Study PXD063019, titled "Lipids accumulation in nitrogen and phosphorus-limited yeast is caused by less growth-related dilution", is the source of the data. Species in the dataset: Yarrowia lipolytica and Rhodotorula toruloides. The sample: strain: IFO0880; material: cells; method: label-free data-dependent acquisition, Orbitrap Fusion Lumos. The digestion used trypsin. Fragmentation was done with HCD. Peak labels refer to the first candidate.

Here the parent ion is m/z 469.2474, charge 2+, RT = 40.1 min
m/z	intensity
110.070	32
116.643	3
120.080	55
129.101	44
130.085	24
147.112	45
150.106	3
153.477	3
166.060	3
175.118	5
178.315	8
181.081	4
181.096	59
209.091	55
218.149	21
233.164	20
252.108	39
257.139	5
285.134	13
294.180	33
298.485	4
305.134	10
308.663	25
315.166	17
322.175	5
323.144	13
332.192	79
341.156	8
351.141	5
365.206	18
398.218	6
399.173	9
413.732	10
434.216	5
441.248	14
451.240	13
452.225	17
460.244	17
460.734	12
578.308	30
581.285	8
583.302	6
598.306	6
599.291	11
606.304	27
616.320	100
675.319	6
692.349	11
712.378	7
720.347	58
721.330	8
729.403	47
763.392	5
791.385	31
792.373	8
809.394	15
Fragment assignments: 616.320 (y5), 332.192 (y3), 181.096 (a2), 720.347 (b6), 209.091 (b2), 120.080 (Imm-F), 729.403 (y6), 147.112 (y1), 129.101 (y1-18), 252.108 (HN internal), 294.180 (a3), 110.070 (Imm-H), 791.385 (b7), 578.308 (a5), 606.304 (b5), 308.663 (y5^2), 130.085 (y1-17), 218.149 (y2), 365.206 (y6^2), 315.166 (y3-17), 460.244 (prec-18^2), 451.240 (y4-18), 285.134 (FH internal), 323.144 (HNA internal), 460.734 (prec-17^2), 599.291 (y5-17), 692.349 (a6), 413.732 (y7^2), 712.378 (y6-17), 398.218 (LFH internal), 257.139 (FH-28 internal), 763.392 (a7), 322.175 (b3)
Rank 1: [Gln->pyro-Glu]-QPLFHNAK 99%
Modified residues: cyclisation to pyroglutamate on the N-terminus | Elemental formula: C44H64N12O11 | Calculated mass: 936.4818 Da | Precursor mass error: -1.6 ppm | Intensity explained: 84% | Bond coverage: 6 of 7 | Precursor neutral mass: 936.480 Da | Stretches of unproven order: F4-H5